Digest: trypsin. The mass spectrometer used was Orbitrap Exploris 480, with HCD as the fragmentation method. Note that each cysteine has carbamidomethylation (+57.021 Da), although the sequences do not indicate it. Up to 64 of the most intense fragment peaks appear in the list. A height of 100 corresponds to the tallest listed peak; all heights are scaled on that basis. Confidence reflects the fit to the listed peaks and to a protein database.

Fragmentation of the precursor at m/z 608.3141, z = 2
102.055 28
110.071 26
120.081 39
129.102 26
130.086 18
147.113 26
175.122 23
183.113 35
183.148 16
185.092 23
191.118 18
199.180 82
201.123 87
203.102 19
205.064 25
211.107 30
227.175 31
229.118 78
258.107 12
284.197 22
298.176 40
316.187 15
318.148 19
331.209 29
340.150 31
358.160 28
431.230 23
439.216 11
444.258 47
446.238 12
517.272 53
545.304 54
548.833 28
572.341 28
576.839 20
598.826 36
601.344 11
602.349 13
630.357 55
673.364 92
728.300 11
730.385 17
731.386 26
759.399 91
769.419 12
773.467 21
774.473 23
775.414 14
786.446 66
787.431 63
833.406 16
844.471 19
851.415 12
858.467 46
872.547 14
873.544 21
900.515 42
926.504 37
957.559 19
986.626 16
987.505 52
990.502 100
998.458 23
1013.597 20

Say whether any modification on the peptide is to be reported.
No, none to report.

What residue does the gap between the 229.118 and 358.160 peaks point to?
The peaks are 129.042 apart, matching glutamate (E) with residue mass 129.043.

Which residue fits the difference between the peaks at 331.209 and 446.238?
Between the peaks lies a gap of 115.029, matching aspartate (D), for which the residue mass is 115.027.

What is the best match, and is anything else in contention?
EVEVEIADGVR
Reliability: very high, 99%
Close rivals: none found

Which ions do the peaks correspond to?
y1 (175.122); y3 (331.209); y4 (446.238); y5 (517.272); y6 (630.357); y7 (759.399); y8 (858.467); y9 (987.505); b2 (229.118); b3 (358.160); b2-H2O (211.107); b3-H2O (340.150); b4-H2O (439.216); a1 (102.055); a2 (201.123)
Looks chimeric with: LLGM[Oxidation]IQTPATR (2+, m/z 608.84): b2 (227.175); b3 (284.197); b4 (431.230); y4 (444.258); y5 (545.304); y6 (673.364); y7 (786.446); y9 (990.502)